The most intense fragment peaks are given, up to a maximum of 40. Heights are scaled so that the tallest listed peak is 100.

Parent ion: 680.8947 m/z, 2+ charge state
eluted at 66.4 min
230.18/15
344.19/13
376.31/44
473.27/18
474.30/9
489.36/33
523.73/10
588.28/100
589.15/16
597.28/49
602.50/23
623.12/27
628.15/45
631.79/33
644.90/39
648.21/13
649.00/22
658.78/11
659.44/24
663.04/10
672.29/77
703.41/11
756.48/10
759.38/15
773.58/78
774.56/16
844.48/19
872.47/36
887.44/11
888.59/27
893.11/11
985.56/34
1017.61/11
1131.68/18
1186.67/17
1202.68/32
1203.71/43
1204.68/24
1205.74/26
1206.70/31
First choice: (+229.16)-EDNANLVK(+229.16) - 0.70; or (+229.16)-EDNANVLK(+229.16) - 0.25
Two adjacent residues could be the other way round.
Measured neutral mass: 1359.775 Da
Fragment assignments under the best match: 376.31 [y1], 773.58 [y5], 887.44 [y6], 474.30 [b2], 588.28 [b3], 659.44 [b4], 985.56 [b7], 756.48 [y5-NH3], 672.29 [precursor-H2O 2+], 589.15 [b3 isotope], 774.56 [y5 isotope]

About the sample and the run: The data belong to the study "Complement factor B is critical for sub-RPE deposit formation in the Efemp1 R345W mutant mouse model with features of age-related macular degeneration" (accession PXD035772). Biological source: Mus musculus. For digestion, trypsin was used. Setup: Orbitrap Fusion Lumos, CID. Fragments were measured at unit resolution, so match them within 0.5 m/z.